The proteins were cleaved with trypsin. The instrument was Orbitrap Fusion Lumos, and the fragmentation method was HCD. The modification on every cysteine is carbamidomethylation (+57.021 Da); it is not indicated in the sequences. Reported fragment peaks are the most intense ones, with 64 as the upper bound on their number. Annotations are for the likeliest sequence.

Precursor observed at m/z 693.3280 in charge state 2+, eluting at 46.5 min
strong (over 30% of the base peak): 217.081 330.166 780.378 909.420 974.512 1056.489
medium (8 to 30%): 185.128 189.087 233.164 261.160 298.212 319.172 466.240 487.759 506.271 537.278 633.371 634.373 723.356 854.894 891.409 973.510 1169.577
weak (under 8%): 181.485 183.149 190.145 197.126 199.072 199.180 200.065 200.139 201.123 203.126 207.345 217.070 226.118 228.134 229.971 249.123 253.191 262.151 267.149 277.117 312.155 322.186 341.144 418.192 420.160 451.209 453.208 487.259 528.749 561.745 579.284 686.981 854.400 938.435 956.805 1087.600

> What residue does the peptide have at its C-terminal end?
Arginine, written R.

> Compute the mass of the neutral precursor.
A neutral mass of 1384.641 Da follows from (m/z − 1.00728) × 2.

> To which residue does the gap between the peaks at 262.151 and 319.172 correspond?
Gap 57.021: glycine (G), residue mass 57.021.

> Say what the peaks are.
189.087 -> a2, 199.072 -> b2-H2O, 217.081 -> b2, 233.164 -> int. LF-CO, 249.123 -> int. FE-CO, 261.160 -> int. LF, 262.151 -> y2, 277.117 -> int. FE, 312.155 -> b3-H2O, 319.172 -> y3, 330.166 -> b3, 466.240 -> y4, 528.749 -> y9^2, 537.278 -> y5, 723.356 -> y6, 780.378 -> y7, 891.409 -> y8-H2O, 909.420 -> y8, 1056.489 -> y9, 1169.577 -> y10

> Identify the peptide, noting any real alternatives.
SELFEGWAFGSR (secure)

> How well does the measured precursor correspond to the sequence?
The calculated m/z is 693.3279, so the error is +0.2 ppm.

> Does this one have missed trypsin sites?
No missed cleavages.

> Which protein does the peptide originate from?
Uncharacterized protein (CTHT_0070440, G0SHL3, Chaetomium thermophilum), residues 163 to 174.

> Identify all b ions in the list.
b2 and b3.